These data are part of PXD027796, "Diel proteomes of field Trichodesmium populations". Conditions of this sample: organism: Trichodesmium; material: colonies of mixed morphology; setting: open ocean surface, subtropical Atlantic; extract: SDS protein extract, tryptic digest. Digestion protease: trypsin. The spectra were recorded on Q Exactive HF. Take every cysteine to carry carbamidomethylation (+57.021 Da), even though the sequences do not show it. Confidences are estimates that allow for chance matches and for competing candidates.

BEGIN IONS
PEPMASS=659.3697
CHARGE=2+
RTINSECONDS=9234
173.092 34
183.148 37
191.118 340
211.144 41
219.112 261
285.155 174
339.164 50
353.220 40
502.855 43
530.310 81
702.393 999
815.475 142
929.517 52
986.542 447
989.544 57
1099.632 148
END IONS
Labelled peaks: y(2) +PG = 173.09 | y(6) = 702.39 | y(7) +L = 815.48 | y(8) +N = 929.52 | y(9) +G = 986.54 | y(10) +I = 1099.63 | b(2) +AF = 219.11 | b(9) = 989.54 | a(2) = 191.12 | internal LP-CO = 183.15 | internal LP = 211.14 | internal IGN = 285.16 | internal PIYR = 530.31
Candidate sequences:
1. AFIGNLPIYRPG (0.99)
Modified residues: none
Chemical formula: C63H96N16O15
Precursor error: +0.6 ppm
Bonds covered: 7 of 11
Observed mass: 1316.725 Da
Peptide ends: one end was not made by the enzyme